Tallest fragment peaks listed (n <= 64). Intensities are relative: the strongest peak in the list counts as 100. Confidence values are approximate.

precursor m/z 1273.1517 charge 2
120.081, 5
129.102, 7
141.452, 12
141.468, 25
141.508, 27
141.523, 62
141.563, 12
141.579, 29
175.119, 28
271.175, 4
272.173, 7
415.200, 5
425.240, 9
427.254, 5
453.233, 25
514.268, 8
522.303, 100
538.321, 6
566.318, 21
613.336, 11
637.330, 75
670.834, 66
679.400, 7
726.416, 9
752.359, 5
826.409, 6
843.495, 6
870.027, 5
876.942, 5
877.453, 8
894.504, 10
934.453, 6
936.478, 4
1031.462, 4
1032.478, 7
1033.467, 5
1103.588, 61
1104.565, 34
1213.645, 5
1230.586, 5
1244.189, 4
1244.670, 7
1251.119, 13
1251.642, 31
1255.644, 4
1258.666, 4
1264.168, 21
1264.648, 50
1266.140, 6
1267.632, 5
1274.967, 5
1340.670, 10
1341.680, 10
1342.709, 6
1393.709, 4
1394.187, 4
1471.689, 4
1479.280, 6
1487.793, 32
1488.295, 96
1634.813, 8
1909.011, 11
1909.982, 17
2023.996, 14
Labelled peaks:
y1 +R 175.12
y4 +SFI 522.30
y5 +D 637.33
y6 +D 752.36
y11 1340.67
y11²⁺ 670.83
y14²⁺ +PVD 826.41
y15²⁺ +T 876.94
y19²⁺ 1103.59
b4 453.23
b5 +I 566.32
b6 +I 679.40
b8 +NT 894.50
b18 2024.00
y2-NH3 271.18
a4 425.24
a5 538.32
parent-NH3²⁺ 1264.65
imm. F 120.08
y11 M+1 1341.68
Hits: {"(pyro)-QIDLIINTPVDRTSMIDDSFIR": "firm, 99%"}
Modifications: cyclisation to pyroglutamate on the N-terminus
Molecular formula: C111H181N29O37S
Calculated monoisotopic mass: 2544.2894 Da
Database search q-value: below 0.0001
Measured neutral mass: 2544.289 Da
Stretches of unproven order: Q1-D3, P9-D11, R12-I16, S19-I21

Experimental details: The sample was taken from Akkermansia muciniphila ATCC BAA-835. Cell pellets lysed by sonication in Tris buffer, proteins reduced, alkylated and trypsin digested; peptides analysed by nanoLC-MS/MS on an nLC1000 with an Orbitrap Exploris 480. Experimental condition: strain: MucT (ATCC BAA-835); material: cells; medium: basal medium; treatment: vehicle control; time: 21 h. The proteins had been digested by trypsin. Spectra were recorded on Orbitrap Exploris 480 using HCD fragmentation.